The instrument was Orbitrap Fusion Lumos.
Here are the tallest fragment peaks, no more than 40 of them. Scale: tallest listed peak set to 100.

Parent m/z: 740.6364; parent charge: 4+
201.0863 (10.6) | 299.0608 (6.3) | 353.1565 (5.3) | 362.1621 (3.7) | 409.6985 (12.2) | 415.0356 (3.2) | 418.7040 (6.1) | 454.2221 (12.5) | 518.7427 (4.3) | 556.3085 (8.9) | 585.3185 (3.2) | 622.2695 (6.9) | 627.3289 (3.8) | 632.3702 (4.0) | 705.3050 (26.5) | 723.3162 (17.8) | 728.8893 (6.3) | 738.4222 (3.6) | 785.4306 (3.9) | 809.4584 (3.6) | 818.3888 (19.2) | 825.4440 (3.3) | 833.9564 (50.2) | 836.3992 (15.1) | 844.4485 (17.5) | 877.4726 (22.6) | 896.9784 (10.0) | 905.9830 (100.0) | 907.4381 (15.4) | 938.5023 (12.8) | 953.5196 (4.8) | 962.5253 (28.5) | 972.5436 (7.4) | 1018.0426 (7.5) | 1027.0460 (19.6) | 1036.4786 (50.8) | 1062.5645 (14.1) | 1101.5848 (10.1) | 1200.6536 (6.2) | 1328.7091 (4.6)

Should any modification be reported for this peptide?
Yes. On the peptide: phosphorylation on S3.

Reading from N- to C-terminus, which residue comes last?
R = arginine.

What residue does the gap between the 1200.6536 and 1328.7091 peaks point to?
The step is 128.0555; glutamine (Q) has residue mass 128.0586 and matches it.

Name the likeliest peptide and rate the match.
{"RIS(+79.97)NATIAEIGSPLQQVEKPDEVKTR": "99%"}

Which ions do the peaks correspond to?
201.0863 (int AE), 353.1565 (b6-H2O++), 362.1621 (b6++), 409.6985 (b7-H2O++), 418.7040 (b7++), 454.2221 (b8++), 518.7427 (b9++), 556.3085 (y14+++), 585.3185 (y15+++), 622.2695 (b5+), 632.3702 (y5+), 705.3050 (b6-H2O+), 723.3162 (b6+), 728.8893 (y12++), 738.4222 (b7-H3PO4+), 785.4306 (y13++), 809.4584 (b8-H3PO4+), 818.3888 (b7-H2O+), 825.4440 (y14-NH3++), 833.9564 (y14++), 836.3992 (b7+), 844.4485 (y7+), 877.4726 (y15++), 896.9784 (y16-H2O++), 905.9830 (y16++), 907.4381 (b8+), 938.5023 (b9-H3PO4+), 953.5196 (y17-H2O++), 962.5253 (y17++), 972.5436 (y8+), 1018.0426 (y18-H2O++), 1027.0460 (y18++), 1036.4786 (b9+), 1062.5645 (y19++), 1101.5848 (y9+), 1200.6536 (y10+), 1328.7091 (y11+)

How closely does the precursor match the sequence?
We calculate m/z 740.6367, so the error is -0.4 ppm.